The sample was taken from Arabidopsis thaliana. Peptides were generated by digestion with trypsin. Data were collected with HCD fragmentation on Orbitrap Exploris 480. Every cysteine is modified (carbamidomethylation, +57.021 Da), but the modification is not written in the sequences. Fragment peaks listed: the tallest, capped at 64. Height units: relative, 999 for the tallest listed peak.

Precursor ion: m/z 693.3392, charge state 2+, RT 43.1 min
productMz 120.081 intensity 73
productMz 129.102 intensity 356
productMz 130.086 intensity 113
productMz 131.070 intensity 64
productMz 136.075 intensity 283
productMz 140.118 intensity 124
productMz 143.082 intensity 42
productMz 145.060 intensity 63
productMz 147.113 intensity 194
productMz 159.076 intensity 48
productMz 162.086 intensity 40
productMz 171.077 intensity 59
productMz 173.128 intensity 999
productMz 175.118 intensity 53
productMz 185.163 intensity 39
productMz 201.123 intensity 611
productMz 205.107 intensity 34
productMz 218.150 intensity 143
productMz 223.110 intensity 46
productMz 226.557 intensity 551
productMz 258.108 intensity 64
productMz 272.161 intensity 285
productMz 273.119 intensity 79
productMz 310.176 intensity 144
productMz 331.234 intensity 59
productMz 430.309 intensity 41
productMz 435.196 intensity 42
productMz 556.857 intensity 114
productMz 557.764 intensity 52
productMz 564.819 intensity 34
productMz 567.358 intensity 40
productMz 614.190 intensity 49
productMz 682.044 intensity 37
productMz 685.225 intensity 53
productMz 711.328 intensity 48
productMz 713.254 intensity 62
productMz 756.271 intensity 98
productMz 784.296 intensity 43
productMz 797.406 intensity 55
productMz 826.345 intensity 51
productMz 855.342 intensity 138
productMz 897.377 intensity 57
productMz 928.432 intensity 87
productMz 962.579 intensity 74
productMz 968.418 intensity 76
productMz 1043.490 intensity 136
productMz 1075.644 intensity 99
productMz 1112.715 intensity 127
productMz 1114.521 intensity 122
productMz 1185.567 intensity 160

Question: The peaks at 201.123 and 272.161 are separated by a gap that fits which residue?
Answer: It works out to 71.038, which fits alanine (A) (residue mass 71.037).

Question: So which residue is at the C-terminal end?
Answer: It is alanine (A).

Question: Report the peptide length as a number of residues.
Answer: Peptide length = 13 residues.

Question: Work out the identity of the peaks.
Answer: y2 at 218.15 | y3 at 331.23 | y4 at 430.31 | y5 at 567.36 | y7 at 797.41 | y9 at 1043.49 | y10 at 1114.52 | y10++ at 557.76 | y11 at 1185.57 | b2 at 201.12 | b3 at 272.16 | a2 at 173.13 | int. AA at 143.08 | int. AAD at 258.11

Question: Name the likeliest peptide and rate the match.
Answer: SLAADMDDHVLKA
Certainty: confident

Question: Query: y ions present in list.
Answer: y2, y3, y4, y5, y7, y9, y10 and y11.

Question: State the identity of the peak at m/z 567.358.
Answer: That peak, m/z 567.358, is y5: the last 5 residues (HVLKA), charge 1+.

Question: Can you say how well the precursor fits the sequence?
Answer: Calc. m/z 693.3401, error -1.3 ppm.